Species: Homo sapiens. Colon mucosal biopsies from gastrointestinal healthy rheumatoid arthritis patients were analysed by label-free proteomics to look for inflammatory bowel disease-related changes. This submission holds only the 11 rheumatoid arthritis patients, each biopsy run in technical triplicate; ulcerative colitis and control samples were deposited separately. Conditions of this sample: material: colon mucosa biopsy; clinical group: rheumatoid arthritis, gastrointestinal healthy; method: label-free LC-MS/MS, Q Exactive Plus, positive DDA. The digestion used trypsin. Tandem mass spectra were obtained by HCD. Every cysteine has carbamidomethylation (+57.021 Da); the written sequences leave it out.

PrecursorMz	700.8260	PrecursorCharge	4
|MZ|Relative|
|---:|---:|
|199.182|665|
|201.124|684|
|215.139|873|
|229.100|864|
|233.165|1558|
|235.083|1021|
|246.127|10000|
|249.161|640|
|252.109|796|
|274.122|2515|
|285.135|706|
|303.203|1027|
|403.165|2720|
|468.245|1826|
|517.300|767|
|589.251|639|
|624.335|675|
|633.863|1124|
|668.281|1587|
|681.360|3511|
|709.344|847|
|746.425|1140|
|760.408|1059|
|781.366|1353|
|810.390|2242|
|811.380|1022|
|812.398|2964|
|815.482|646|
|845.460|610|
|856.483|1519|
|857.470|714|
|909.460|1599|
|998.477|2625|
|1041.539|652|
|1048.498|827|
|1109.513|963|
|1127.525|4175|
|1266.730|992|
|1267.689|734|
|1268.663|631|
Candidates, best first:
- YYASEIAGQTTSKCIEWMGGVGYTK | 0.90
Modified residues: only the fixed ones | Monoisotopic mass: 2799.2884 Da | Precursor mass error: -4.8 ppm | Protein's organism: Homo sapiens | Order not fixed by the main ion series: Y1-I15, G20-V21, G22-K25
Explained peaks: y4 (468.245); y6 (624.335); y7 (681.360); y8 (812.398); y9 (998.477); y10 (1127.525); y10-H2O (1109.513); internal CIE (403.165)